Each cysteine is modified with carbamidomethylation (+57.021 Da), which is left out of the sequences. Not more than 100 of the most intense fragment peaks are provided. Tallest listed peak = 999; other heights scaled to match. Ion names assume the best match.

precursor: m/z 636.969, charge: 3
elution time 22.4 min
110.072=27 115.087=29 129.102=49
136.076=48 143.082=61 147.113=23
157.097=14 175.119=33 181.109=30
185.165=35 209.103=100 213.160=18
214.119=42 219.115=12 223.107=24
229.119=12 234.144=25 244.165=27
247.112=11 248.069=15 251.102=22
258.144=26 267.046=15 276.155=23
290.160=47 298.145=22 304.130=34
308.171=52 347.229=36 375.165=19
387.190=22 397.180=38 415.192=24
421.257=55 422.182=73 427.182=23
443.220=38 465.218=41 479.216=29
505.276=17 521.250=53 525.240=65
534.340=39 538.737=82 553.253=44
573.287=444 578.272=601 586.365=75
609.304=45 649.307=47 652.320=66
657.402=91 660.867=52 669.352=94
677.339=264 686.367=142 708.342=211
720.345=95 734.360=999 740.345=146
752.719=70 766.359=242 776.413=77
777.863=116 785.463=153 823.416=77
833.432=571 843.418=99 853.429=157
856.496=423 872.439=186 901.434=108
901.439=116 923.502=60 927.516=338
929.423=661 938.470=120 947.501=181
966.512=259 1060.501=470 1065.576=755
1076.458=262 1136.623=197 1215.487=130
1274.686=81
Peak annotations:
| m/z | ion |
|---|---|
| 110.072 | imm. H |
| 129.102 | a2 |
| 136.076 | imm. Y |
| 157.097 | b2 |
| 175.119 | y1 |
| 214.119 | VGG internal |
| 304.130 | M[Oxidation]VG internal |
| 422.182 | y3 |
| 465.218 | b9^2 |
| 521.250 | y4 |
| 538.737 | b10^2 |
| 553.253 | b5 |
| 578.272 | y5 |
| 652.320 | b6 |
| 677.339 | y6 |
| 734.360 | y7 |
| 766.359 | b8 |
| 833.432 | y8 |
| 901.434 | a9 |
| 929.423 | b9 |
| 1076.458 | b10 |
Leading candidate: GVVHCVGGYM[Oxidation]VGVGVSCR - 99%
Modifications: oxidation on M10 | Molecular formula: C79H129N25O24S3 | Theoretical neutral mass: 1907.8804 Da | Share of listed intensity explained: 40% | Bonds covered: 12 of 17 | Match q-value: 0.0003 | Protein match: Acetyl-coenzyme A synthetase (CHLRE_07g353450v5, A8JFR9) | Residues: 290-307 | Taxon: Chlamydomonas reinhardtii
Looks chimeric with: HAVIIYDDLSK (2+, m/z 637.34): y1 147.113, b2 209.103, y2 234.144, b3 308.171, y3 347.229, b4 421.257, b5 534.340, y6 740.345, y7 853.429, y8 966.512, y9 1065.576, y10 1136.623

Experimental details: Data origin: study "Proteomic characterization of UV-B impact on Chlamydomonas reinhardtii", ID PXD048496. Sampled organism(s): Chlamydomonas reinhardtii. The proteins had been digested by trypsin. For these measurements the instrument was Q Exactive HF.